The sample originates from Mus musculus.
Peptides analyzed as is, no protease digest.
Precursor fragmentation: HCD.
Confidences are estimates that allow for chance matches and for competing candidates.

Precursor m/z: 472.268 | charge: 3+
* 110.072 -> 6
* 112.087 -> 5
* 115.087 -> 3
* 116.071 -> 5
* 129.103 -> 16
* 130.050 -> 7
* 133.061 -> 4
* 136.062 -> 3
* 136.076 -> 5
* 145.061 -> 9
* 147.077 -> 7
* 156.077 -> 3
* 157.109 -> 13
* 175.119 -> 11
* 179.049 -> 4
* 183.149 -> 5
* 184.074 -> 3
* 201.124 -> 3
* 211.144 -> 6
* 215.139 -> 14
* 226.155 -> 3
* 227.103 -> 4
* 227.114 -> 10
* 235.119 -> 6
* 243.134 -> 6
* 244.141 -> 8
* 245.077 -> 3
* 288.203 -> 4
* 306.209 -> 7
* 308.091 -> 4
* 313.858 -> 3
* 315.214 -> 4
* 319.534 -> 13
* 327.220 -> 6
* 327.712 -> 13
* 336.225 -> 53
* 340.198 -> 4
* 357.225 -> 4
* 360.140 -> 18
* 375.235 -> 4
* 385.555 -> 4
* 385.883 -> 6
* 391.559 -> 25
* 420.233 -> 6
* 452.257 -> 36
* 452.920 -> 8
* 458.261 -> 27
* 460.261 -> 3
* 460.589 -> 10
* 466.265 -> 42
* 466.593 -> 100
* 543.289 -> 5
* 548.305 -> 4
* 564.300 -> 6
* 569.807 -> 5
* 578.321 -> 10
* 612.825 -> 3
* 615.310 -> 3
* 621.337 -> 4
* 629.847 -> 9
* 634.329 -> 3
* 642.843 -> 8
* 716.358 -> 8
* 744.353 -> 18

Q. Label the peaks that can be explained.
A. 112.087 = Imm-R-NH3, 157.109 = y1-H2O, 175.119 = y1, 215.139 = a2, 243.134 = b2, 288.203 = y2, 327.712 = y5-NH3(2+), 336.225 = y5(2+), 391.559 = y9(3+), 466.265 = p-H2O(3+), 466.593 = p-NH3(3+), 564.300 = b9(2+), 578.321 = y9-NH3(2+), 615.310 = b5, 642.843 = y10-NH3(2+), 716.358 = a6, 744.353 = b6

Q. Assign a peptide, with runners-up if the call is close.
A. {"LESEREARRLR": 0.98}